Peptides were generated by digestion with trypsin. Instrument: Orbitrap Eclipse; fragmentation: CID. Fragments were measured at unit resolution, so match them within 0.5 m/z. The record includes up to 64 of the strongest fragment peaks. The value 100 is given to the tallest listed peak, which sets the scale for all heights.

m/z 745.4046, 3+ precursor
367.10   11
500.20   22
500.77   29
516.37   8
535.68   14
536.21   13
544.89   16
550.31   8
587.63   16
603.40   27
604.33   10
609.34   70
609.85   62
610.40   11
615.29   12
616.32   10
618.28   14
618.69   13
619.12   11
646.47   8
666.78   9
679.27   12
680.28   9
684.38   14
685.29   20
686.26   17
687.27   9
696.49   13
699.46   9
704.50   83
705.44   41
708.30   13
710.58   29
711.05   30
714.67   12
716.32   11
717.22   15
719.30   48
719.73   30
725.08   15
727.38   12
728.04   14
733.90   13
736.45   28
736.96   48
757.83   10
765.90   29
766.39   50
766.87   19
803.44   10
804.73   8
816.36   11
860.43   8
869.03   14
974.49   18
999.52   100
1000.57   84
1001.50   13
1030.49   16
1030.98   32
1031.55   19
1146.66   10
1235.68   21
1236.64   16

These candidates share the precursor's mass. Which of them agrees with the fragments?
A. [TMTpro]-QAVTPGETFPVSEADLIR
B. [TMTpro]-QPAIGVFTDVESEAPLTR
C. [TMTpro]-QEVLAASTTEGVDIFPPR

Chosen: A ([TMTpro]-QAVTPGETFPVSEADLIR).

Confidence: 99%
Fragment matches: 500.77 (y9^2), 516.37 (y4), 603.40 (b3), 604.33 (b3 M+1), 609.34 (b9-H2O^2), 618.28 (b9^2), 666.78 (b10^2), 699.46 (y6-NH3), 704.50 (b4), 705.44 (b4 M+1), 716.32 (y6), 765.90 (y14^2), 803.44 (y7), 816.36 (y15^2), 860.43 (b14^2), 999.52 (y9), 1030.98 (b17^2), 1146.66 (y10), 1235.68 (b9), 1236.64 (b9 M+1)